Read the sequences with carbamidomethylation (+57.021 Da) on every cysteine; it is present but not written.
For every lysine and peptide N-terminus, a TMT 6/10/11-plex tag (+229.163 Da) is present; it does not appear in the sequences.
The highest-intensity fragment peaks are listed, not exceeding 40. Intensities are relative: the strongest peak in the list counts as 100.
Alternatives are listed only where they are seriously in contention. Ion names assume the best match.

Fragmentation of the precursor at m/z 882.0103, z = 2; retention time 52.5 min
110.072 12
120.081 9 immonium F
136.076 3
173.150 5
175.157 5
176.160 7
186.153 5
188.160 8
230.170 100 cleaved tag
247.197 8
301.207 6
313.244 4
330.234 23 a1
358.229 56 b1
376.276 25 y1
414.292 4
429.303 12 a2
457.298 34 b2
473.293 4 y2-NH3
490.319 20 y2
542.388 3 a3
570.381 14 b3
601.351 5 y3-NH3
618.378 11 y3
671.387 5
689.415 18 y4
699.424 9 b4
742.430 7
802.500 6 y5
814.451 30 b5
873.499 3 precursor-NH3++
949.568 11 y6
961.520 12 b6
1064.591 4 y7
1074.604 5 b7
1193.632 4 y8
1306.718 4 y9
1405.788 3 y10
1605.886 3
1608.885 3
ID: QVIEDFIAQNK - confident
Mods: only the fixed ones
Elemental formula: C74[13C]8H133N17[15N]2O23
Theoretical neutral mass: 1762.0031 Da
Precursor error: +1.7 ppm
Intensity explained: 83%
Bonds covered: 10 of 10
From protein: DnaJ homolog subfamily C member 16 (Dnajc16, Q80TN4)
Location: 346-356
Stretches of unproven order: none

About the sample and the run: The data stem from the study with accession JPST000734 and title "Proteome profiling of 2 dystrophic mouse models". Biological source: Mus musculus. Sample conditions: strain: C57BL/6 background; material: tibialis anterior muscle; health: mixed: healthy and Duchenne muscular dystrophy models; multiplexed genotypes: wild type, mdx, mdx52 (3 mice each); fraction: IEF fraction 42. Digestion was done with trypsin. Acquired on Q Exactive with HCD.